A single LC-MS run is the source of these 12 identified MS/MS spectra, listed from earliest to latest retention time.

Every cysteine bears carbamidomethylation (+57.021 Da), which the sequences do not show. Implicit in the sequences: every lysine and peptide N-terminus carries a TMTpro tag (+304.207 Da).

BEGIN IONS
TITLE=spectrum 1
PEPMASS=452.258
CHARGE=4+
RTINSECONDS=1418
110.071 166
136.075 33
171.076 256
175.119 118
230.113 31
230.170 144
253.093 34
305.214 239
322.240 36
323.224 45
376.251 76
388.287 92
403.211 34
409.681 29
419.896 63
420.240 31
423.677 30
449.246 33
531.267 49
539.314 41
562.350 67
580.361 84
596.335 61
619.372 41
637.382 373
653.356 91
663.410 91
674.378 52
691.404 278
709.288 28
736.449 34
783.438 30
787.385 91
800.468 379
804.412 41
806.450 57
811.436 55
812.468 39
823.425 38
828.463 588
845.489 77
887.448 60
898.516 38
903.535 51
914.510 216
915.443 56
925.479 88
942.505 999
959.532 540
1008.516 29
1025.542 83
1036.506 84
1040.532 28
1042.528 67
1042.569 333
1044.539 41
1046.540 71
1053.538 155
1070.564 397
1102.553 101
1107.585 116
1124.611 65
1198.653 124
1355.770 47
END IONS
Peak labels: 580.361: y2 +EK, 637.382: y3 +G, 736.449: y4 +V, 691.404: b3 +RTE, 828.463: b4 +H, 942.505: b5 +N, 1070.564: b6 +Q, 562.350: y2-18, 619.372: y3-18, 674.378: b3-17, 811.436: b4-17, 925.479: b5-17, 1053.538: b6-17, 663.410: a3, 800.468: a4, 914.510: a5, 1042.569: a6, 110.071: Imm-H, 305.214: cleaved tag
Peptide call: RTEHNQVGEK
Reliability: 0.99
Explained intensity: 58% | Protein match: Isoform Gamma of Lamina-associated polypeptide 2, isoforms beta/delta/epsilon/gamma (Tmpo, Q61029-4) | Protein's organism: Mus musculus

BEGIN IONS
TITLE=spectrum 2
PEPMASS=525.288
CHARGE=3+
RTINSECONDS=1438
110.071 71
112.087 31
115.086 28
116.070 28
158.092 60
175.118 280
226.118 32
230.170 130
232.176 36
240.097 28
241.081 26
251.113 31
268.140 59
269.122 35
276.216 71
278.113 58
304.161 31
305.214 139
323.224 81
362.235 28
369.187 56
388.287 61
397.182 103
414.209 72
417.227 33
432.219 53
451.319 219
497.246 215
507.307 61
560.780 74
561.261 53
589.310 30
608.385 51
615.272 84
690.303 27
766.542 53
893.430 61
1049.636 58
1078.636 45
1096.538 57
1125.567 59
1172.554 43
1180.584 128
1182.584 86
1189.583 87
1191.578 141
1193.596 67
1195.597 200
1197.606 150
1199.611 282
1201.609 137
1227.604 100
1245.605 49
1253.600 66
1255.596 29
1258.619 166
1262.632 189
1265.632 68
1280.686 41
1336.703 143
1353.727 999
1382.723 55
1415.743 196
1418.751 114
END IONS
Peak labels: 175.118: y1 +R, 304.161: y2 +E, 432.219: y3 +Q, 561.261: y4 +E, 690.303: y5 +E, 158.092: y1-17, 414.209: y3-18, 1078.636: b4-64, 112.087: Imm-R-17, 305.214: cleaved tag
Peptide call: M(+15.99)KEEQER
Reliability: 0.90
Explained intensity: 12%

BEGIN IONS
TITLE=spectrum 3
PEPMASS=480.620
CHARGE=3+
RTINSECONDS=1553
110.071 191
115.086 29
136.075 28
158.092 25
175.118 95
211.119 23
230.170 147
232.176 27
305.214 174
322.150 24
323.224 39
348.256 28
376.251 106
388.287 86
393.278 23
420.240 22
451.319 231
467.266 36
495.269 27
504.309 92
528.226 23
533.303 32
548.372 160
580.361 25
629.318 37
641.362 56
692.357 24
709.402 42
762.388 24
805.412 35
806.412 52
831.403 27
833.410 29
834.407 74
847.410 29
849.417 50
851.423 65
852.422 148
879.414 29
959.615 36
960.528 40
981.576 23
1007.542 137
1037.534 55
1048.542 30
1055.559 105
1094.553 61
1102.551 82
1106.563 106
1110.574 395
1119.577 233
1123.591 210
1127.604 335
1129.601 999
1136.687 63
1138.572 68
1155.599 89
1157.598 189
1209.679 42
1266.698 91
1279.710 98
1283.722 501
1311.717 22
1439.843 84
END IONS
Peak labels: 451.319: y1 +K, 580.361: y2 +E, 709.402: y3 +E, 376.251: b1 +A, 504.309: b2 +Q, 495.269: b6^2, 348.256: a1, 1439.843: p, 305.214: cleaved tag
Peptide call: AQAREEK
Reliability: 0.90
Explained intensity: 12%

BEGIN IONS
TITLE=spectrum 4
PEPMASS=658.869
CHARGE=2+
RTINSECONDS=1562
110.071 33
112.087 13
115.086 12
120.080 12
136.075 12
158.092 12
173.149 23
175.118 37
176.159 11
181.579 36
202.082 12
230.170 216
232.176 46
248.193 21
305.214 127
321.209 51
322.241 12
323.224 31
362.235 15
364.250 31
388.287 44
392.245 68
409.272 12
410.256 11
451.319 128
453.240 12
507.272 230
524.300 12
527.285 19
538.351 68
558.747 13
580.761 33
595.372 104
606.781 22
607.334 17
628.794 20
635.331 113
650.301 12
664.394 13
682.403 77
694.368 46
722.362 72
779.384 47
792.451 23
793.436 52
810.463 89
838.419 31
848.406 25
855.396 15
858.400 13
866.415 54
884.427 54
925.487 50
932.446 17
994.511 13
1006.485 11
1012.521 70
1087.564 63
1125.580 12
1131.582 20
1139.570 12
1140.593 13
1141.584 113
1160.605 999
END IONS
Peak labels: 451.319: y1 +K, 538.351: y2 +S, 595.372: y3 +G, 682.403: y4 +S, 810.463: y5 +Q, 925.487: y6 +D, 392.245: b1 +S, 507.272: b2 +D, 635.331: b3 +Q, 722.362: b4 +S, 779.384: b5 +G, 866.415: b6 +S, 664.394: y4-18, 792.451: y5-18, 793.436: y5-17, 848.406: b6-18, 364.250: a1, 607.334: a3, 694.368: a4, 838.419: a6, 305.214: cleaved tag
Peptide call: SDQSGSK
Reliability: 0.99
Explained intensity: 40%

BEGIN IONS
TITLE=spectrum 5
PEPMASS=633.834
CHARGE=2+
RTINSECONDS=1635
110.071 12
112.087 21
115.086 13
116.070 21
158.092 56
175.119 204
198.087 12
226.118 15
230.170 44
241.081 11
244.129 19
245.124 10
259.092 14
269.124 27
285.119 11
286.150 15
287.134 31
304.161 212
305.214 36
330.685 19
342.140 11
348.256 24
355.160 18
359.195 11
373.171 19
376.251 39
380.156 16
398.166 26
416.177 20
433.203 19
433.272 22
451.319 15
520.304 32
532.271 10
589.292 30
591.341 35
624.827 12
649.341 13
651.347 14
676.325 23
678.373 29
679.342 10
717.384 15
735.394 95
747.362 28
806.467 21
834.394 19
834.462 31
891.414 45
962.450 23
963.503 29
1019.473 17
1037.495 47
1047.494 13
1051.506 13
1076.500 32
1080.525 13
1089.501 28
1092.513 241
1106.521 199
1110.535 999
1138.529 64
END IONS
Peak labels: 175.119: y1 +R, 304.161: y2 +E, 433.203: y3 +E, 532.271: y4 +V, 589.292: y5 +G, 676.325: y6 +S, 747.362: y7 +A, 834.394: y8 +S, 891.414: y9 +G, 376.251: b1 +A, 433.272: b2 +G, 520.304: b3 +S, 591.341: b4 +A, 678.373: b5 +S, 735.394: b6 +G, 834.462: b7 +V, 963.503: b8 +E, 158.092: y1-17, 286.150: y2-18, 287.134: y2-17, 416.177: y3-17, 717.384: b6-18, 348.256: a1, 806.467: a7, 624.827: p-18^2, 226.118: int. SGV-18, 244.129: int. SGV, 373.171: int. SGVE, 112.087: Imm-R-17, 305.214: cleaved tag
Peptide call: AGSASGVEER
Reliability: 0.99
Explained intensity: 37% | Protein match: ADP-ribosylation factor-like protein 6-interacting protein 4 (Arl6ip4, Q9JM93) | Protein's organism: Mus musculus

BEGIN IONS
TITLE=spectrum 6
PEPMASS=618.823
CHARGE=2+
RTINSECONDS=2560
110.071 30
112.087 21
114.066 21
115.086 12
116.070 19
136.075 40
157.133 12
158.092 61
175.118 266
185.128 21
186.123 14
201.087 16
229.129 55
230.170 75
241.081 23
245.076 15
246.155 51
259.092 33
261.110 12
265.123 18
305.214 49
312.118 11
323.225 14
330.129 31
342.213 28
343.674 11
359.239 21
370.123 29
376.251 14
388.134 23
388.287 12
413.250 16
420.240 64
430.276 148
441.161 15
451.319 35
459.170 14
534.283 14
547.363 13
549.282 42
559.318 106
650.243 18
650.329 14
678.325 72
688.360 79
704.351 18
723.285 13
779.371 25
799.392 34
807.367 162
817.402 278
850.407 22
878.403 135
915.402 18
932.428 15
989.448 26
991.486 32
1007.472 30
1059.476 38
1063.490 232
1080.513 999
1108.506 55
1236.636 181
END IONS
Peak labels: 175.118: y1 +R, 246.155: y2 +A, 359.239: y3 +L, 430.276: y4 +A, 559.318: y5 +E, 688.360: y6 +E, 817.402: y7 +E, 420.240: b1 +D, 549.282: b2 +E, 678.325: b3 +E, 807.367: b4 +E, 878.403: b5 +A, 991.486: b6 +L, 158.092: y1-17, 229.129: y2-17, 342.213: y3-17, 413.250: y4-17, 799.392: y7-18, 650.329: a3, 779.371: a4, 850.407: a5, 1236.636: p, 157.133: int. AL-28, 185.128: int. AL, 201.087: int. EA, 241.081: int. EE-18, 259.092: int. EE, 312.118: int. EEA-18, 330.129: int. EEA, 370.123: int. EEE-18, 388.134: int. EEE, 459.170: int. EEEA, 112.087: Imm-R-17, 305.214: cleaved tag
Peptide call: DEEEALAR
Reliability: 0.99
Explained intensity: 54% | Protein match: CWF19-like protein 1 (Cwf19l1, Q8CI33) | Protein's organism: Mus musculus

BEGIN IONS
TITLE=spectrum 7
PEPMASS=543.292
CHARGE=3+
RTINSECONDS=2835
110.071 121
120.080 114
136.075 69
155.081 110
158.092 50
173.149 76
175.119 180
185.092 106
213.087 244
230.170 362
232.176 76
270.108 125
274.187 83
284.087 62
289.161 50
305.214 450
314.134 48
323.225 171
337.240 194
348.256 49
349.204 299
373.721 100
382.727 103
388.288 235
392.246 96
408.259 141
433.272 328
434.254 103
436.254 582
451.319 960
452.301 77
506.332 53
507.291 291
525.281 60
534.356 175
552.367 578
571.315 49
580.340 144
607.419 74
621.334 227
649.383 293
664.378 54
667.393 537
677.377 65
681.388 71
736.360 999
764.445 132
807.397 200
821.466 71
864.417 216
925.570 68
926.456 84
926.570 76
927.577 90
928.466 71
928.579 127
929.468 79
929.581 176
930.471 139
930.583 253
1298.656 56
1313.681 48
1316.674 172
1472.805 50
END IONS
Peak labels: 451.319: y1 +K, 552.367: y2 +T, 667.393: y3 +D, 764.445: y4 +P, 382.727: y4^2, 821.466: y5 +G, 436.254: b1 +M, 507.291: b2 +A, 621.334: b3 +N, 736.360: b4 +D, 807.397: b5 +A, 864.417: b6 +G, 534.356: y2-18, 649.383: y3-18, 373.721: y4-18^2, 408.259: a1, 155.081: int. GP, 185.092: int. PD-28, 213.087: int. PD, 270.108: int. GPD, 314.134: int. PDT, 305.214: cleaved tag
Peptide call: MANDAGPDTK
Reliability: 0.99
Explained intensity: 58% | Protein match: ATP-dependent RNA helicase DDX18 (Ddx18, Q8K363) | Protein's organism: Mus musculus

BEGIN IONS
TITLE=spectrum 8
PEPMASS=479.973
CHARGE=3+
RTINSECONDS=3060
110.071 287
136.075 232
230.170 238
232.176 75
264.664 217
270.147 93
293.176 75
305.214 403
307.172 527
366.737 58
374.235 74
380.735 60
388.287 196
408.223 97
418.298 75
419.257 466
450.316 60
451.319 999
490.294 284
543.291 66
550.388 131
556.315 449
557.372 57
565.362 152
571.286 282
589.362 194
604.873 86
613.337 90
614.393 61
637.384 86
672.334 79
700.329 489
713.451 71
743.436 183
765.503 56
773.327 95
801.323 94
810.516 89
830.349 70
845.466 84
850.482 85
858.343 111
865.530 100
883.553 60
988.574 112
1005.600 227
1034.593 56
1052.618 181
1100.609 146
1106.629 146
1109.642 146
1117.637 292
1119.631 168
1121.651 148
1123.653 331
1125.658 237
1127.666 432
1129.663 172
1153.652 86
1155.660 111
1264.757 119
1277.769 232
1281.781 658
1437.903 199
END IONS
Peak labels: 451.319: y1 +K, 565.362: y2 +N, 418.298: b1 +L, 380.735: b4^2 +RGE, 557.372: b2-17, 614.393: b3-17, 743.436: b4-17, 1437.903: p, 305.214: cleaved tag
Peptide call: LRGEINK
Reliability: 0.90
Explained intensity: 18% | Protein match: RuvB-like 1 (Ruvbl1, P60122) | Protein's organism: Mus musculus

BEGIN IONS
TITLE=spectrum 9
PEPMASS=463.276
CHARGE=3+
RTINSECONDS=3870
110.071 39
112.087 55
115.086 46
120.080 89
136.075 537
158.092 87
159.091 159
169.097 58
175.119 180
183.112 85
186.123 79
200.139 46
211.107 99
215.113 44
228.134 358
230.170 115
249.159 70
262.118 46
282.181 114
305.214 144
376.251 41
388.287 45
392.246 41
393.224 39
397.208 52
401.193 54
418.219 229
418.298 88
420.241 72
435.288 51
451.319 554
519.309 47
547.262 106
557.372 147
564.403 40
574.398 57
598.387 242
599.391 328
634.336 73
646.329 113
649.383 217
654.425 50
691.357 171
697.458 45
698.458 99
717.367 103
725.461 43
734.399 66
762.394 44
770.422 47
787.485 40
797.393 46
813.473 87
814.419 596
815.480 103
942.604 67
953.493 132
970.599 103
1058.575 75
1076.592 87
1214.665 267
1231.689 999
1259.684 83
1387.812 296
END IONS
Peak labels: 175.119: y1 +R, 418.219: y3 +WG, 547.262: y4 +E, 646.329: y5 +V, 717.367: y6 +A, 814.419: y7 +P, 418.298: b1 +L, 574.398: b2 +R, 970.599: b6, 158.092: y1-17, 215.113: y2-17, 401.193: y3-17, 797.393: y7-17, 953.493: y8-17, 557.372: b2-17, 654.425: b3-17, 725.461: b4-17, 942.604: a6, 1387.812: p, 397.208: int. PAVE, 112.087: Imm-R-17, 159.091: Imm-W, 305.214: cleaved tag
Peptide call: LRPAVEWGR
Reliability: 0.99
Explained intensity: 34% | Protein match: Lysyl oxidase homolog 3 (Loxl3, Q9Z175) | Protein's organism: Mus musculus

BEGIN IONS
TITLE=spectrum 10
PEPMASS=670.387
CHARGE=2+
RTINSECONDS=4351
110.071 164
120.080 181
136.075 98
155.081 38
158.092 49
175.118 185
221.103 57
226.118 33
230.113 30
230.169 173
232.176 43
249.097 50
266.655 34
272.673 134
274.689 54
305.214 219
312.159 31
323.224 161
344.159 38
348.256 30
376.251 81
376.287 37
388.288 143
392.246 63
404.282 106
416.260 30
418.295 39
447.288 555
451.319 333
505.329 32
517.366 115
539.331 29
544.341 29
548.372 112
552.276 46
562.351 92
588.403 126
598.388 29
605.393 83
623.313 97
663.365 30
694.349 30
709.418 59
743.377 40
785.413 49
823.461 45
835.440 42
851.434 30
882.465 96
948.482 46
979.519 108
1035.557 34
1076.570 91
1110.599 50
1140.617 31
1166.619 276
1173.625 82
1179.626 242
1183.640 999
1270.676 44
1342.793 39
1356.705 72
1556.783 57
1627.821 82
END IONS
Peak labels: 175.118: y1 +R, 416.260: y3 +QI, 835.440: y7, 392.246: b1 +S, 505.329: b2 +L, 562.351: b3 +G, 709.418: b4 +F, 823.461: b5 +N, 158.092: y1-17, 544.341: b3-18, 120.080: Imm-F, 305.214: cleaved tag
Peptide call: SLGFNTQIR
Reliability: 0.90
Explained intensity: 15% | Protein match: Crystallin beta-gamma domain containing 1 (Crybg1, A0A0G2JG52) | Protein's organism: Mus musculus

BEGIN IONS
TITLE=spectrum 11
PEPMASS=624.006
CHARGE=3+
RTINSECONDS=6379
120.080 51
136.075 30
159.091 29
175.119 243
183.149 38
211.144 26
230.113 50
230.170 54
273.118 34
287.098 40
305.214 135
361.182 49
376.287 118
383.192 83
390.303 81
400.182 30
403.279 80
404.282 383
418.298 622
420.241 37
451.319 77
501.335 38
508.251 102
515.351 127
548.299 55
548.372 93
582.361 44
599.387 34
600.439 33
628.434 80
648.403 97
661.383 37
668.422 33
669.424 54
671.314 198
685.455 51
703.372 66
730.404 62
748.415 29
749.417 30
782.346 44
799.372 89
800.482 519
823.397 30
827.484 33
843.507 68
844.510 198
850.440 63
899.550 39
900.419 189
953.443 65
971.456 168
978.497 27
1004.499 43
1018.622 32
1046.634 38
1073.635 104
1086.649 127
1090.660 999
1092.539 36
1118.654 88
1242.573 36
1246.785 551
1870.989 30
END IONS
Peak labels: 175.119: y1 +R, 361.182: y3 +AD, 508.251: y4 +F, 671.314: y5 +Y, 799.372: y6 +Q, 900.419: y7 +T, 971.456: y8 +A, 1242.573: y11 +GDV, 418.298: b1 +L, 515.351: b2 +P, 628.434: b3 +I, 685.455: b4 +G, 800.482: b5 +D, 899.550: b6 +V, 273.118: y2-17, 782.346: y6-17, 953.443: y8-18, 390.303: a1, 600.439: a3, 383.192: int. PIGD, 120.080: Imm-F, 136.075: Imm-Y, 305.214: cleaved tag
Peptide call: LPIGDVATQYFADR
Reliability: 0.99
Explained intensity: 43% | Protein match: T-complex protein 1 subunit eta (Cct7, P80313) | Protein's organism: Mus musculus

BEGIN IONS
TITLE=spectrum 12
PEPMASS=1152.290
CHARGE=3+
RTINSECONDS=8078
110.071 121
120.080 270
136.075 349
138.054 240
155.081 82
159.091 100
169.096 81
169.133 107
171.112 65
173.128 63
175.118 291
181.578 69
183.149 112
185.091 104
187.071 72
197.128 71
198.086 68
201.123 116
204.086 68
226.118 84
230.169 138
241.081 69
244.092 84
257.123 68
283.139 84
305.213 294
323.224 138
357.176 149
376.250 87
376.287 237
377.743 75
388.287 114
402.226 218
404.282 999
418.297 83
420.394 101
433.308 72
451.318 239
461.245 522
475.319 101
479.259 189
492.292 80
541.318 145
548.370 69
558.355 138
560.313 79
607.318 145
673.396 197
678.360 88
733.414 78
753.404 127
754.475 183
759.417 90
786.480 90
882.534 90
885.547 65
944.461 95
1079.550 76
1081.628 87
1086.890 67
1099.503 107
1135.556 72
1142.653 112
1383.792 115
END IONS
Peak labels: 175.118: y1 +R, 461.245: y5, 560.313: y6 +V, 673.396: y7 +L, 786.480: y8 +I, 885.547: y9 +V, 1142.653: y11 +EQ, 1383.792: y13 +QI, 404.282: b1 +V, 558.355: b3 +PG, 754.475: b5 +PV, 882.534: b6 +Q, 1081.628: b8 +QA, 376.287: a1, 357.176: int. LDQ, 479.259: int. PGPVQ, 607.318: int. PGPVQQ, 305.213: cleaved tag
Peptide call: VPGPVQQALQSAEM(+15.99)SLDQIEQVILVGGATR
Reliability: 0.90
Explained intensity: 44% | Protein match: Hypoxia up-regulated protein 1 (Hyou1, Q9JKR6) | Protein's organism: Mus musculus

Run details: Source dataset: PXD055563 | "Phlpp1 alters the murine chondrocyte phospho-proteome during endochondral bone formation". Biological source: Mus musculus. Sample conditions: material: chondrocytes; extract: total protein (unenriched); fraction: 11. Proteins were cut into peptides with trypsin. The peptides were measured on Orbitrap Fusion Lumos.